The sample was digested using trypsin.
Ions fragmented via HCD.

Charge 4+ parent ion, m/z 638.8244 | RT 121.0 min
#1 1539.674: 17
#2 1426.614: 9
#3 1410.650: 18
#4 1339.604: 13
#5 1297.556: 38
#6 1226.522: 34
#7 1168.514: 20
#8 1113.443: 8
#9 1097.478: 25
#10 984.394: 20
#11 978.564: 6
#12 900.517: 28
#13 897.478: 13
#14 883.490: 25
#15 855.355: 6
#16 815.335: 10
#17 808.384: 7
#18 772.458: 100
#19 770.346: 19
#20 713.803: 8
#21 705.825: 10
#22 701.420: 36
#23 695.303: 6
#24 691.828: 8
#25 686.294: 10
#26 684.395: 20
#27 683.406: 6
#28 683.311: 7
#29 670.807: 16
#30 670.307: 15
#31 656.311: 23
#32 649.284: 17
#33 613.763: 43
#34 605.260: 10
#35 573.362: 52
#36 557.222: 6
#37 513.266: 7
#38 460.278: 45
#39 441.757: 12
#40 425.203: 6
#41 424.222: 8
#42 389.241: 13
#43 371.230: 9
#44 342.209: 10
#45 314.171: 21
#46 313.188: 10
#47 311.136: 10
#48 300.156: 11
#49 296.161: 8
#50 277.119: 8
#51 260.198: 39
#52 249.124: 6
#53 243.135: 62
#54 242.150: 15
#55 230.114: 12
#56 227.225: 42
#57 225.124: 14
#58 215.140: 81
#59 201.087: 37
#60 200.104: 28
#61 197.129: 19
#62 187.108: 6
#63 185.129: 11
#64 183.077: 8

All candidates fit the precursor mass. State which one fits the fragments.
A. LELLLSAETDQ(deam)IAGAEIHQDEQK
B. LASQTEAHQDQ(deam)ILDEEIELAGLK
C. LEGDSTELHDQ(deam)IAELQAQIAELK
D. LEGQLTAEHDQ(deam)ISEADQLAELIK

Choice C, LEGDSTELHDQ(deam)IAELQAQIAELK. Count the b and y ions that match: 1 for A, 2 for B, 18 for C and 4 for D.

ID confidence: probable
Fragment matches: [(260.198, "y2"), (389.241, "y3"), (460.278, "y4"), (573.362, "y5"), (701.420, "y6"), (772.458, "y7"), (900.517, "y8"), (243.135, "b2"), (300.156, "b3"), (1097.478, "b10"), (1226.522, "b11"), (613.763, "b11++"), (1339.604, "b12"), (670.307, "b12++"), (1410.650, "b13"), (705.825, "b13++"), (1539.674, "b14"), (770.346, "b14++"), (371.230, "y3-H2O"), (683.406, "y6-H2O"), (684.395, "y6-NH3"), (342.209, "y6-H2O++"), (883.490, "y8-NH3"), (441.757, "y8-H2O++"), (225.124, "b2-H2O"), (215.140, "a2"), (183.077, "int AE-H2O"), (185.129, "int IA"), (200.104, "int QA"), (201.087, "int AE"), (242.150, "int LQ"), (313.188, "int LQA"), (314.171, "int Q(deam)IA"), (670.807, "b12++ isotope")]